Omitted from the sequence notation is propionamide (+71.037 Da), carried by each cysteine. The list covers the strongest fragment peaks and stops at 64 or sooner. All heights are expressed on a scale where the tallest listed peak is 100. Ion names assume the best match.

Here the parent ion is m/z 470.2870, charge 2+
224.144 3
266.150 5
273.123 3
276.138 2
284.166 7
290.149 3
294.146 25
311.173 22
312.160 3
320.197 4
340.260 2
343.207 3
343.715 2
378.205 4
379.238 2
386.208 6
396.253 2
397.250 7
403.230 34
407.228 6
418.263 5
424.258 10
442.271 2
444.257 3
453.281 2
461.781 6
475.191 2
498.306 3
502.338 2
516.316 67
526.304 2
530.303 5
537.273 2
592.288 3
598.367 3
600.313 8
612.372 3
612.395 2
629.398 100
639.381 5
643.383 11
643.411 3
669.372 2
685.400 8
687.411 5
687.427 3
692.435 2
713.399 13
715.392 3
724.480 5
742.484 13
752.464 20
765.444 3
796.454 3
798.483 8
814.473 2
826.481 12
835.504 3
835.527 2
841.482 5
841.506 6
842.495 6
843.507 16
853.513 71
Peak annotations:
- 290.15: y(2)
- 403.23: y(3)
- 516.32: y(4)
- 629.40: y(5)
- 742.48: y(6)
- 311.17: b(3)
- 424.26: b(4)
- 765.44: b(7)
- 273.12: y(2)-17
- 386.21: y(3)-17
- 498.31: y(4)-18
- 612.37: y(5)-17
- 724.48: y(6)-18
- 853.51: y(7)-17
- 294.15: b(3)-17
- 407.23: b(4)-17
- 340.26: int. LLI
Likeliest peptide: S[Dehydrated]QLLILDR [more likely than not, 75%]; or S[Dehydrated]QLLIIDR [less likely, 5%]
Measured neutral mass: 938.559 Da

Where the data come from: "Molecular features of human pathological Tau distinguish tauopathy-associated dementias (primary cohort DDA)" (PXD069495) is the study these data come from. Source organism: Homo sapiens. Recorded for this sample: material: cerebral cortex; clinical group: chronic traumatic encephalopathy; extract: sarkosyl-insoluble fraction. Digest: trypsin. Run on timsTOF Pro.